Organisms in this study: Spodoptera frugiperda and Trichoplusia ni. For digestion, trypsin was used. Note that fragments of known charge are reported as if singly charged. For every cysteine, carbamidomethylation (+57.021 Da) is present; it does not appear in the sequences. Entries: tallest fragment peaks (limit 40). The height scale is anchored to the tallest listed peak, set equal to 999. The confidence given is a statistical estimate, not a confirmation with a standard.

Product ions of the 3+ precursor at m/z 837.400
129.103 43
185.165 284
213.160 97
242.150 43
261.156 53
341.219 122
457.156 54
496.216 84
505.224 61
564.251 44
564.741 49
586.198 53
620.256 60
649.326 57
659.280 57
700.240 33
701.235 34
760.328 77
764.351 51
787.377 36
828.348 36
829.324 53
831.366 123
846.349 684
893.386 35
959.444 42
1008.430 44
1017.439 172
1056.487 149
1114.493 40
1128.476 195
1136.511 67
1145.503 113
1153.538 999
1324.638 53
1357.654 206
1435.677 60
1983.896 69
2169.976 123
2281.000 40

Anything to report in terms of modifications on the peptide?
None.

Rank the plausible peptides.
VIQWATYHKDDPPLPEDDENK
Match probability: 0.99
Next best: none

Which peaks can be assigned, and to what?
261.156 = y(2), 505.224 = y(4), 620.256 = y(5), 846.349 = y(7), 1056.487 = y(9), 1153.538 = y(10), 1983.896 = y(17), 2169.976 = y(18), 213.160 = b(2), 341.219 = b(3), 1357.654 = b(11), 129.103 = y(1)-18, 829.324 = y(7)-17, 1136.511 = y(10)-17, 2281.000 = y(19)-17, 185.165 = a(2), 242.150 = internal-IQ, 457.156 = internal-PEDD, 496.216 = internal-HKDD, 586.198 = internal-PEDDE, 700.240 = internal-PEDDEN

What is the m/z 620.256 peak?
m/z 620.256 is due to y(5), that is, the last 5 residues (DDENK), charge 1+.

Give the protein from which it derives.
S-phase kinase-associated protein 1 (LOC118263681, S4WXF0, Spodoptera frugiperda), residues 57 to 77.